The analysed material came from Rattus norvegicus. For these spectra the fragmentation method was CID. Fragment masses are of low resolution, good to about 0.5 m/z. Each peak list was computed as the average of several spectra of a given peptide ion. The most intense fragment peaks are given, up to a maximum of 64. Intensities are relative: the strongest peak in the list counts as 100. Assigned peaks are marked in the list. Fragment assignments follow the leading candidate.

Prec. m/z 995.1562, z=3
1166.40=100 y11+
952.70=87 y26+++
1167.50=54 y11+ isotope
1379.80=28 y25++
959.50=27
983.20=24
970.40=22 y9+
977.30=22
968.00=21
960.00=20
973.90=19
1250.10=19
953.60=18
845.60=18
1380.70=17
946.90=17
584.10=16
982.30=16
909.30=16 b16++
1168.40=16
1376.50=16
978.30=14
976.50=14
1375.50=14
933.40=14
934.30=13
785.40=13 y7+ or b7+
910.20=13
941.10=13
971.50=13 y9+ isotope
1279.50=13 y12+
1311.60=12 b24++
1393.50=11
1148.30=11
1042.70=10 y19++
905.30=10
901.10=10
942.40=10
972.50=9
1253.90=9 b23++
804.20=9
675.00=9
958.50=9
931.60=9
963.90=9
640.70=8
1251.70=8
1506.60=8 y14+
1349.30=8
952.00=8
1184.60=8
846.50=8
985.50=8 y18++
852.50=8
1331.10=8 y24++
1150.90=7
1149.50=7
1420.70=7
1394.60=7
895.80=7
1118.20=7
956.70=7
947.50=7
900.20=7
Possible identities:
1. KPPMMSIDDAYEVLNLPVGQGLHDESK, 99%
Mods: none
Calculated mass: 2982.4467 Da
Intensity explained: 40%
Order taken from the database: M4-D8, A10-V13, L14-N15, P17-V18, G19-H23, E25-K27